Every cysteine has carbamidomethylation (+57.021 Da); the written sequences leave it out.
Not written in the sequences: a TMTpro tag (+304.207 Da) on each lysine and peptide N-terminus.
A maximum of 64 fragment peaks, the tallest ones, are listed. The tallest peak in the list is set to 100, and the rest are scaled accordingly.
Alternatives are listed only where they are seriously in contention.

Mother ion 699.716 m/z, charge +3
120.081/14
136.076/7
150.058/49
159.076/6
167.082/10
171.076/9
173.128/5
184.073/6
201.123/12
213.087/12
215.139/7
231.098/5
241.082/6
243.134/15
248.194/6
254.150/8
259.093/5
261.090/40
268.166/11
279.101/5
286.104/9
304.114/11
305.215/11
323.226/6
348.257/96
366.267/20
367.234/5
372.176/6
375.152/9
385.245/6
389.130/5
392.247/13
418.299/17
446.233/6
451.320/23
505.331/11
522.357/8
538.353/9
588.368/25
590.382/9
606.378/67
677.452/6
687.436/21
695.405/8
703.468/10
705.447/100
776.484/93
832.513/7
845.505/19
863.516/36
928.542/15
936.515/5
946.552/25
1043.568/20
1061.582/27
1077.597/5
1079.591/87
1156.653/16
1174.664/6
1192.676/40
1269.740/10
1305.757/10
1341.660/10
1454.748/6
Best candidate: LSTVASTDILATVLEEM
Conf.: 0.99
Mods: only the fixed ones; Formula: C85[13C]7H158N18[15N]2O32S; Bonds covered: 11 of 16; Source protein: AP-2 complex subunit alpha-2 (Ap2a2, P18484); Taxon: Rattus norvegicus; Specificity: one end was not made by the enzyme
Peak assignments: y1+ = 150.058, internal AS = 159.076, internal TV-CO = 173.128, internal TV = 201.123, internal LE-CO = 215.139, internal EE-CO = 231.098, internal EE-H2O = 241.082, internal LE = 243.134, internal EE = 259.093, y2-H2O+ = 261.090, y2+ = 279.101, internal STD-H2O = 286.104, internal STD = 304.114, whole tag = 305.215, internal LEE = 372.176, internal ASTD = 375.152, internal LATV = 385.245, b1+ = 418.299, b2+ = 505.331, b3-H2O+ = 588.368, b3+ = 606.378, a4+ = 677.452, b4-H2O+ = 687.436, b4+ = 705.447, b5+ = 776.484, b6-H2O+ = 845.505, b6+ = 863.516, b7-H2O+ = 946.552, b8-H2O+ = 1061.582, b8+ = 1079.591, b9-H2O+ = 1174.664, b9+ = 1192.676, b10+ = 1305.757

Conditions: Species of origin: Rattus norvegicus. Sample details: material: hippocampus; time: aged (70 weeks old at start); tmt mix: ethanol gavage and water gavage rats; fraction: 2. Enzyme used for proteolysis: trypsin. Acquisition was done on Q Exactive HF.